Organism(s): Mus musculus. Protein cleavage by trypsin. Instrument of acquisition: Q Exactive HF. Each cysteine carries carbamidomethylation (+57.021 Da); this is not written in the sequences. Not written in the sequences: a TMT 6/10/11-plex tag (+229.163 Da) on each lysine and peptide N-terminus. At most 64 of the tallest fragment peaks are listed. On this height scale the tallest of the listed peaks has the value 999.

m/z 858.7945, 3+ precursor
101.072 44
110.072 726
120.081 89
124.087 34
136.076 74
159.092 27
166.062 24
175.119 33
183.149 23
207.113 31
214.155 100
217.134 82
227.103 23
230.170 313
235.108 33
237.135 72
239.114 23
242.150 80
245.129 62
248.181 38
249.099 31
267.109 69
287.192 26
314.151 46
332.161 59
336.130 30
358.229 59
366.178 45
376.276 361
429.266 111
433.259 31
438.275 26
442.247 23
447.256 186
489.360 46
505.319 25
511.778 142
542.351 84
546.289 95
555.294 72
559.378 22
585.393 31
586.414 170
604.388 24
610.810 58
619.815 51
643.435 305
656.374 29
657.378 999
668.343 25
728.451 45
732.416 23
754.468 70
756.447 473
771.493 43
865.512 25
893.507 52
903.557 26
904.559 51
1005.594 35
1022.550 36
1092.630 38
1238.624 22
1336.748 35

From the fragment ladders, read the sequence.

The precursor's neutral mass is 2573.362 Da, given m/z 858.7945 and charge 3+.

y ladder (C-terminus first), start = water + proton (19.018):
y1 376.276: +357.258 = K(+229.16)
y2 489.360: +113.084 = L/I
y3 586.414: +97.054 = P
y4 643.435: +57.021 = G
y5 771.493: +128.058 = Q
y7 1005.594: +234.101 = possibly A + Y, or F + S, or H + P (order not shown)
y8 1092.630: +87.036 = S
y10 1336.748: +244.118 = possibly F + P, or L/I + M (order not shown)
From the last y ion to the whole peptide (MH+): 1237.62 = a gap of unknown composition

Take a proton (1.007) as the start and read the b series from the N-terminus:
b1 287.192: +286.185 = G with the terminal +229.16
b2 358.229: +71.037 = A
b3 429.266: +71.037 = A
b4 542.351: +113.085 = L/I
b5 657.378: +115.027 = D
b6 756.447: +99.069 = V
b7 893.507: +137.060 = H
b8 1022.550: +129.043 = E
b10 1238.624: +216.074 = possibly D + T, or E + S (order not shown)

From these steps alone: GAALDVHE<216.074><244.118>S<234.101>QGPLK. Read L as L or I.

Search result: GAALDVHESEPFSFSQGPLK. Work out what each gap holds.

216.074 Da is SE, whose residues add up to 216.075.
244.118 Da is PF, whose residues add up to 244.121.
234.101 Da is FS, whose residues add up to 234.100.
Total: 2573.353 Da calculated, 2573.362 Da from the precursor.

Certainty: 99%
Explained peaks: 376.276 y1 +K; 489.360 y2 +L; 586.414 y3 +P; 643.435 y4 +G; 771.493 y5 +Q; 1005.594 y7 +FS; 1092.630 y8 +S; 1336.748 y10 +PF; 287.192 b1 +G; 358.229 b2 +A; 429.266 b3 +A; 542.351 b4 +L; 657.378 b5 +D; 756.447 b6 +V; 893.507 b7 +H; 447.256 b7^2; 1022.550 b8 +E; 511.778 b8^2; 555.294 b9^2 +S; 1238.624 b10 +E; 619.815 b10^2; 668.343 b11^2 +P; 754.468 y5-NH3; 546.289 b9-H2O^2; 610.810 b10-H2O^2; 728.451 a6; 865.512 a7; 207.113 int(FS-CO); 217.134 int(PF-CO); 227.103 int(EP); 235.108 int(FS); 237.135 int(VH); 239.114 int(HE-CO); 245.129 int(PF); 249.099 int(HE-H2O); 267.109 int(HE); 314.151 int(PFS-H2O); 332.161 int(PFS); 366.178 int(VHE); 101.072 immonium Q; 110.072 immonium H; 120.081 immonium F; 230.170 tag ion